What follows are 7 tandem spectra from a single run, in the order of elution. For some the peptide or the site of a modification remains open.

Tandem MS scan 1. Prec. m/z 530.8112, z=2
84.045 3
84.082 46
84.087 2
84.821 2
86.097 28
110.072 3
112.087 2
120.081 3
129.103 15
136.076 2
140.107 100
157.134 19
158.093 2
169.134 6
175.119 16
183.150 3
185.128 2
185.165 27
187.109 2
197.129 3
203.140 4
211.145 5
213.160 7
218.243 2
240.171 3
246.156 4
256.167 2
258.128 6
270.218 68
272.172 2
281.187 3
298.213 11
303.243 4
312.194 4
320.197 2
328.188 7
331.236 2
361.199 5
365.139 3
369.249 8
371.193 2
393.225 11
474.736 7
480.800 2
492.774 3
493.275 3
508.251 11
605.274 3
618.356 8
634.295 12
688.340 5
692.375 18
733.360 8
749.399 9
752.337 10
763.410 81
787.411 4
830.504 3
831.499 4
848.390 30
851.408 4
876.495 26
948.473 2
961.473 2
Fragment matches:
175.119: y1 +R
246.156: y2 +A
393.225: y3 +F
508.251: y4 +D
692.375: y5 +K(prop)
763.410: y6 +A
876.495: y7 +L
298.213: b2 +K(prop)L
369.249: b3 +A
158.093: y1-NH3
281.187: b2-NH3
157.134: a1
270.218: a2
185.128: internal LA
256.167: internal AK(prop)
371.193: internal AK(prop)D
86.097: L/I immonium
112.087: R-NH3 immonium
120.081: F immonium
Sequence: K(prop)LAK(prop)DFAR
Posterior probability: 80%
Next best: (prop)-KLAK(prop)DFAR 10%

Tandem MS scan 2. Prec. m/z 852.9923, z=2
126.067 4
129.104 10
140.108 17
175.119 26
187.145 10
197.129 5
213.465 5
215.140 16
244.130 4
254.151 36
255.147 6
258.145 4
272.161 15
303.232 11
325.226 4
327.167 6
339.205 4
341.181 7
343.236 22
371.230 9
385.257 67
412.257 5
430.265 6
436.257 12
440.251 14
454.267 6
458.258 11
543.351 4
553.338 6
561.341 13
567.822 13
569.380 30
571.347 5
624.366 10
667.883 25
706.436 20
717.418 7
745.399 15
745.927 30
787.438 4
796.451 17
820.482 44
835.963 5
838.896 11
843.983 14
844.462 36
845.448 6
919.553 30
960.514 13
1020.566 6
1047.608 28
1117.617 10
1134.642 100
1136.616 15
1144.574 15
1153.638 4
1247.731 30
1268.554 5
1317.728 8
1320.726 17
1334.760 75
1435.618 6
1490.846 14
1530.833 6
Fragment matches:
175.119: y1 +R
385.257: y3 +PL
569.380: y4 +K(prop)
706.436: y5 +H
820.482: y6 +N
919.553: y7 +V
1047.608: y8 +Q
1134.642: y9 +S
567.822: y9++
1247.731: y10 +I
624.366: y10++
1334.760: y11 +S
667.883: y11++
717.418: y12++ +V
1490.846: y13 +G
745.927: y13++
796.451: y14++ +T
215.140: b2 +LT
272.161: b3 +G
371.230: b4 +V
458.258: b5 +S
571.347: b6 +I
1136.616: b11
1320.726: b12 +K(prop)
1117.617: y9-NH3
1317.728: y11-NH3
197.129: b2-H2O
254.151: b3-H2O
440.251: b5-H2O
553.338: b6-H2O
187.145: a2
343.236: a4
430.265: a5
543.351: a6
843.983: p-H2O++
244.130: internal GVS
258.145: internal TGV
Sequence: LTGVSISQVNHK(prop)PLR
Posterior probability: 90%
Mods: propionylation on K12
Precursor mass error: +1.1 ppm

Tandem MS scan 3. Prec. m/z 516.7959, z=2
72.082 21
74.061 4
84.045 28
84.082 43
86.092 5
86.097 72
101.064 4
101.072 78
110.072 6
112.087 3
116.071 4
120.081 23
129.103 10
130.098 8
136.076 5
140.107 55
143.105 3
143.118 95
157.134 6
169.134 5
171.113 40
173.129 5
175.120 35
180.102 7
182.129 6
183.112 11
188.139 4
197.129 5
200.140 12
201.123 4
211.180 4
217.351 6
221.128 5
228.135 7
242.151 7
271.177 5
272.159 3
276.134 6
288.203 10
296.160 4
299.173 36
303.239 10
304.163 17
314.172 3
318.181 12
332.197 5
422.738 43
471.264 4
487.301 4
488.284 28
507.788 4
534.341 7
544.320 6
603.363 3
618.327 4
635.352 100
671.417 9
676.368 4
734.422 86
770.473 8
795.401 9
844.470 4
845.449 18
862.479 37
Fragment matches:
175.120: y1 +R
304.163: y2 +E
488.284: y3 +K(prop)
635.352: y4 +F
318.181: y4++
734.422: y5 +V
862.479: y6 +Q
171.113: b2 +GL
299.173: b3 +Q
618.327: y4-NH3
844.470: y6-H2O
845.449: y6-NH3
422.738: y6-H2O++
143.118: a2
271.177: a3
507.788: p-H2O++
200.140: internal QV-CO
228.135: internal QV
242.151: internal LQ
296.160: internal K(prop)E-H2O
314.172: internal K(prop)E
332.197: internal FK(prop)
72.082: V immonium
84.045: E-H2O immonium
86.097: L/I immonium
101.072: Q immonium
112.087: R-NH3 immonium
120.081: F immonium
Sequence: GLQVFK(prop)ER
Posterior probability: 90%
Mods: propionylation on K6
Precursor mass error: +0.8 ppm

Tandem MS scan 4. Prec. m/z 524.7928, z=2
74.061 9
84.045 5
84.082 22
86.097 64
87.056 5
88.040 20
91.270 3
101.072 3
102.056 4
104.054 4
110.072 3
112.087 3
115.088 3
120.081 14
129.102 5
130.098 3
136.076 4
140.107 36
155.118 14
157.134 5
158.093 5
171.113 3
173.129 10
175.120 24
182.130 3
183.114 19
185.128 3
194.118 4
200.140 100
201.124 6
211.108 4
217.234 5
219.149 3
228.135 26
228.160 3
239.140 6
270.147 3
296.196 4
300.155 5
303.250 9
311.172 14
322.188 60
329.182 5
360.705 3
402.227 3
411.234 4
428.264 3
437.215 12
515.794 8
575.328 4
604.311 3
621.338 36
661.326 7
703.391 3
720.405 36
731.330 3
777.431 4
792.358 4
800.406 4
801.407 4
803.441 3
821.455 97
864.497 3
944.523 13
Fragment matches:
175.120: y1 +R
322.188: y2 +F
437.215: y3 +D
621.338: y4 +K(prop)
311.172: y4++
720.405: y5 +V
360.705: y5++
821.455: y6 +T
411.234: y6++
228.135: b2 +NL
329.182: b3 +T
158.093: y1-NH3
604.311: y4-NH3
803.441: y6-H2O
402.227: y6-H2O++
211.108: b2-NH3
87.056: a1
200.140: a2
515.794: p-H2O++
173.129: internal TV-CO
183.114: internal TV-H2O
201.124: internal TV
300.155: internal K(prop)D
74.061: T immonium
86.097: L/I immonium
88.040: D immonium
112.087: R-NH3 immonium
120.081: F immonium
Sequence: NLTVK(prop)DFR
Posterior probability: 90%
Mods: propionylation on K5
Precursor mass error: -0.2 ppm

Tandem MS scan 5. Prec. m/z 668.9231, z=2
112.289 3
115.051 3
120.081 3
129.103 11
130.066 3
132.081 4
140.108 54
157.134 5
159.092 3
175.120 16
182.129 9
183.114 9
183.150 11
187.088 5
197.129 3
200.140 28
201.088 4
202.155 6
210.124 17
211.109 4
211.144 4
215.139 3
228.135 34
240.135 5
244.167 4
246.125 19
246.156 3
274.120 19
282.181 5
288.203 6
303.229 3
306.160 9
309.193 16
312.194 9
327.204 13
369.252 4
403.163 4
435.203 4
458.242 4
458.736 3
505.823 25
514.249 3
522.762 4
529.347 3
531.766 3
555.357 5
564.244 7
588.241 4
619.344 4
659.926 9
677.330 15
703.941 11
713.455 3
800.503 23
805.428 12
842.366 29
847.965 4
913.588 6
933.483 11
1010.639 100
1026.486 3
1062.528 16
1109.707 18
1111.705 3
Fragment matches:
175.120: y1 +R
246.156: y2 +A
529.347: y4 +K(prop)V
800.503: y6 +SK(prop)
913.588: y7 +I
1010.639: y8 +P
505.823: y8++
1109.707: y9 +V
555.357: y9++
228.135: b2 +QV
327.204: b3 +V
210.124: b2-H2O
211.109: b2-NH3
309.193: b3-H2O
200.140: a2
183.150: internal PI-CO
197.129: internal VP
211.144: internal PI
369.252: internal K(prop)K(prop)
Sequence: QVVPISK(prop)K(prop)VAR
Posterior probability: 90%
Mods: propionylation on K7 and propionylation on K8
Precursor mass error: +5.8 ppm

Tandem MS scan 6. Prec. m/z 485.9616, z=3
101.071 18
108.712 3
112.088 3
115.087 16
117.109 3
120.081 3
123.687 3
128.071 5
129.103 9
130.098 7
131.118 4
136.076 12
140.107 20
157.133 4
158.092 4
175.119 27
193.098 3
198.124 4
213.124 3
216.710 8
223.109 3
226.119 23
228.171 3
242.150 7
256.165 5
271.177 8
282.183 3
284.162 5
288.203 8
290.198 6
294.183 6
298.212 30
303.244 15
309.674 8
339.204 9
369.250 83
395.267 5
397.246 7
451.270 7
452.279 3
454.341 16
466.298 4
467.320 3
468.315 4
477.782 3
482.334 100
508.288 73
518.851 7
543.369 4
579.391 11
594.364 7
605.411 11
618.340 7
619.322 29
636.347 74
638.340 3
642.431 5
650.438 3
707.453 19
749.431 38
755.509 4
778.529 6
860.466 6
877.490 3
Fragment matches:
175.119: y1 +R
288.203: y2 +L
451.270: y3 +Y
508.288: y4 +G
636.347: y5 +Q
749.431: y6 +L
877.490: y7 +Q
298.212: b2 +IK(prop)
369.250: b3 +A
482.334: b4 +I
579.391: b5 +P
290.198: b5++
158.092: y1-NH3
271.177: y2-NH3
619.322: y5-NH3
860.466: y7-NH3
454.341: a4
198.124: internal PQ-CO
226.119: internal PQ
228.171: internal K(prop)A-CO
242.150: internal QL
256.165: internal K(prop)A
282.183: internal AIP
339.204: internal IPQ
101.071: Q immonium
112.088: R-NH3 immonium
136.076: Y immonium
Sequence: IK(prop)AIPQLQGYLR
Posterior probability: 80%
Next best: something else 20%

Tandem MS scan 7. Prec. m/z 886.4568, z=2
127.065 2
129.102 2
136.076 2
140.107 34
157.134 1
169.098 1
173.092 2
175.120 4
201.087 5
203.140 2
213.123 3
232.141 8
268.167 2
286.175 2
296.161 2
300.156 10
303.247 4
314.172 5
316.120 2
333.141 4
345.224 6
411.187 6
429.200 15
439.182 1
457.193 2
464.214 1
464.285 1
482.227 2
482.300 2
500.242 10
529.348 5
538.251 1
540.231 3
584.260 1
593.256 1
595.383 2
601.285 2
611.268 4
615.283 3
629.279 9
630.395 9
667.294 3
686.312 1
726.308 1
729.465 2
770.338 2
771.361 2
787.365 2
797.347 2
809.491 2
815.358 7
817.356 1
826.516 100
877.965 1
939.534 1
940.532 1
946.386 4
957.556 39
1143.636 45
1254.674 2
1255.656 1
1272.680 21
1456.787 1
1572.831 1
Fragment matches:
175.120: y1 +R
232.141: y2 +G
345.224: y3 +L
529.348: y4 +K(prop)
630.395: y5 +T
729.465: y6 +V
826.516: y7 +P
957.556: y8 +M
1143.636: y9 +W
1272.680: y10 +E
201.087: b2 +AE
629.279: b5 +DK(prop)E
815.358: b6 +W
809.491: y7-NH3
940.532: y8-NH3
1254.674: y10-H2O
1255.656: y10-NH3
482.227: b4-H2O
611.268: b5-H2O
797.347: b6-H2O
173.092: a2
601.285: a5
787.365: a6
268.167: internal TK(prop)-H2O
286.175: internal TK(prop)
296.161: internal K(prop)E-H2O
300.156: internal DK(prop)
314.172: internal K(prop)E
411.187: internal EDK(prop)-H2O
429.200: internal EDK(prop)
482.300: internal PVTK(prop)
595.383: internal PVTK(prop)L
615.283: internal DK(prop)EW
Sequence: AEDK(prop)EWMPVTK(prop)LGR
Posterior probability: 90%
Mods: propionylation on K4 and propionylation on K11
Precursor mass error: +0.9 ppm

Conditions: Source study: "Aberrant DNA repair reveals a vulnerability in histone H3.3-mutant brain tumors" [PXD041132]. This sample is of Homo sapiens origin. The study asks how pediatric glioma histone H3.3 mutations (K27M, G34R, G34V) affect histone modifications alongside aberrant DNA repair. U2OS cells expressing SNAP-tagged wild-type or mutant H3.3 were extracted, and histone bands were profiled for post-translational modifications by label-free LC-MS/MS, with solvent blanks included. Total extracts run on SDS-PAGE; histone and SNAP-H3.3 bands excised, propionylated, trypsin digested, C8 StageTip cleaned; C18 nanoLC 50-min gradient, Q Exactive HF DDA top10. Sample conditions: strain: U2OS; material: cells (histone gel bands from total extract). Proteolysis: trypsin. Acquisition details: instrument Q Exactive HF, fragmentation HCD.